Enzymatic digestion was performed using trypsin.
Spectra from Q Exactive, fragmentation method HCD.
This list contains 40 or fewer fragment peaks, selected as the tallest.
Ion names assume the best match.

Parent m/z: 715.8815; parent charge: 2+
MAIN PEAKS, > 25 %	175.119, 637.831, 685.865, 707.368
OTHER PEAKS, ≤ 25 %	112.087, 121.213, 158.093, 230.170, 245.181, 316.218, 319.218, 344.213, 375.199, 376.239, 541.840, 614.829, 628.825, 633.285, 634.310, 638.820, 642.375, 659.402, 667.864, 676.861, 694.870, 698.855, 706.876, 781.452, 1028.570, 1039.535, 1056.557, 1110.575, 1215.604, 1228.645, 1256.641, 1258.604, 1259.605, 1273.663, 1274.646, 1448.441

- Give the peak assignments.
  175.119 is y(1) +R | 375.199 is y(3) +AE | 633.285 is y(5) +EE | 344.213 is b(1) +(+229.16)-N | 642.375 is b(4) +QGL | 1056.557 is b(7) +REE | 1256.641 is b(9) +AE | 628.825 is b(9)^2 | 158.093 is y(1)-NH3 | 781.452 is b(5)-NH3 | 1039.535 is b(7)-NH3 | 1110.575 is b(8)-NH3 | 316.218 is a(1) | 1028.570 is a(7) | 1228.645 is a(9) | 706.876 is precursor-H2O^2 | 707.368 is precursor-NH3^2 | 112.087 is Imm-R-NH3 | 230.170 is whole tag

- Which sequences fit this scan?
  (+229.16)-NQGLREEAER (confident, 98%)